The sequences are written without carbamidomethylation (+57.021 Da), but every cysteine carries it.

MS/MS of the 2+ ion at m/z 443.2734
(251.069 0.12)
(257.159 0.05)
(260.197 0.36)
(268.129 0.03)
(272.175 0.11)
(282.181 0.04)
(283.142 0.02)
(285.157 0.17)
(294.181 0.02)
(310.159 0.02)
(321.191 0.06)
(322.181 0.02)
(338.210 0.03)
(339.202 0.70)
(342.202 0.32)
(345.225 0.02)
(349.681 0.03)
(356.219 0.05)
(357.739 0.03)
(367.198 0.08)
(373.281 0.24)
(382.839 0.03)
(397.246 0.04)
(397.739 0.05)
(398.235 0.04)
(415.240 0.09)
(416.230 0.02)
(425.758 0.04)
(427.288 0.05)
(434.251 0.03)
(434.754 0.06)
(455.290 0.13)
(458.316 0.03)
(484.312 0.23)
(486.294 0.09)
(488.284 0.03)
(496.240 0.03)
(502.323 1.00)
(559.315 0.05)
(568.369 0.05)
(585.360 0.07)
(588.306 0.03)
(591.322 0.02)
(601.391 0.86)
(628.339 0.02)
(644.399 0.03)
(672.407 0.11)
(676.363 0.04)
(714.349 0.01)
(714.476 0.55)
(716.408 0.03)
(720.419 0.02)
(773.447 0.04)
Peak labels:
257.159  a3
260.197  y2
268.129  b3-NH3
285.157  b3
338.210  int(ELL-H2O)
342.202  int(LVE)
356.219  int(ELL)
357.739  y6^2
367.198  b4-NH3
373.281  y3
484.312  y4-H2O
496.240  b5-NH3
502.323  y4
601.391  y5
714.476  y6
Best match: GNLVELLK
Estimated confidence: high, 99%
Theoretical neutral mass: 884.5331 Da | Precursor error: -1.0 ppm | Matched intensity: 63% | Backbone bonds with an ion: 5 of 7 | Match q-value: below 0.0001 | Precursor neutral mass: 884.532 Da

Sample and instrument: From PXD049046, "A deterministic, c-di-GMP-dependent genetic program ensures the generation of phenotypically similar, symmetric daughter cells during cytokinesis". The sample comes from Myxococcus xanthus. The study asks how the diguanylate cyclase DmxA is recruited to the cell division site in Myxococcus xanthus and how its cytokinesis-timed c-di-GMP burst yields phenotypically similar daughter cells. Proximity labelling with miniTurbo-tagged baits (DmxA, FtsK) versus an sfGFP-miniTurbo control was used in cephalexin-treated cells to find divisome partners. Sample details: material: cells; treatment: biotin 100 µM and cephalexin 35 µg/ml; time: 4 h; medium: 1% CTT liquid medium; extract: streptavidin enrichment of biotinylated proteins, on-bead tryptic digest. Protein digestion was performed with trypsin. Instrument = Orbitrap Exploris 480; fragmentation = HCD.